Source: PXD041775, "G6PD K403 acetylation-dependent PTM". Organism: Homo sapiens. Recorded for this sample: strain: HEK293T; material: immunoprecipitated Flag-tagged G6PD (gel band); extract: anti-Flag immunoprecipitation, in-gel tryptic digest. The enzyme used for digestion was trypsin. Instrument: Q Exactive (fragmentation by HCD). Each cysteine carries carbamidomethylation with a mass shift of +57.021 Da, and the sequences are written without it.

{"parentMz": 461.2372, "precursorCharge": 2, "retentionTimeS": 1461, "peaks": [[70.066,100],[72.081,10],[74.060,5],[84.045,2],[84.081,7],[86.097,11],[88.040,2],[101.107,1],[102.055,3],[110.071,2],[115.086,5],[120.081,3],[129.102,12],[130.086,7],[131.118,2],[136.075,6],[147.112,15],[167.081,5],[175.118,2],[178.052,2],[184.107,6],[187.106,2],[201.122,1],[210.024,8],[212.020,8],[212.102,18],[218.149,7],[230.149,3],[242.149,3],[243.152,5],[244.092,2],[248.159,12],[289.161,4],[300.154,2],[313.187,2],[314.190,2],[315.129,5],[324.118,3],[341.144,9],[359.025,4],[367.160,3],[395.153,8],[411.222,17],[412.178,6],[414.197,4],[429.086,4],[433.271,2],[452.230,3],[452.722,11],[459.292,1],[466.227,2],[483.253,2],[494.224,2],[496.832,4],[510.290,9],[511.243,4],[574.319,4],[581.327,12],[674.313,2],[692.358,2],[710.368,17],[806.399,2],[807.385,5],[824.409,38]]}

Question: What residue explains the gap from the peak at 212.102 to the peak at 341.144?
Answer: Taking the difference yields 129.042, in agreement with glutamate (E), residue mass 129.043.

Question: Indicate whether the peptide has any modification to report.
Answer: No, none.

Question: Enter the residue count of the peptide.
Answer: It contains 8 residues.

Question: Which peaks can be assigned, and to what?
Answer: 147.112: y1; 248.159: y2; 411.222: y3; 510.290: y4; 581.327: y5; 710.368: y6; 824.409: y7; 212.102: b2; 341.144: b3; 412.178: b4; 674.313: b6; 129.102: y1-H2O; 130.086: y1-NH3; 230.149: y2-H2O; 692.358: y6-H2O; 806.399: y7-H2O; 807.385: y7-NH3; 324.118: b3-NH3; 395.153: b4-NH3; 494.224: b5-NH3; 184.107: a2; 452.230: precursor-H2O^2; 452.722: precursor-NH3^2; 244.092: internal NE; 300.154: internal EAV; 315.129: internal NEA; 414.197: internal NEAV; 70.066: imm. P; 72.081: imm. V; 74.060: imm. T; 84.045: imm. E-H2O; 84.081: imm. K-NH3; 101.107: imm. K; 102.055: imm. E; 136.075: imm. Y

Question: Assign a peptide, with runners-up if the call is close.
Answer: PNEAVYTK
Confidence: 99%

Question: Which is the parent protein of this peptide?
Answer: Glucose-6-phosphate 1-dehydrogenase (G6PD, P11413), residues 396 to 403.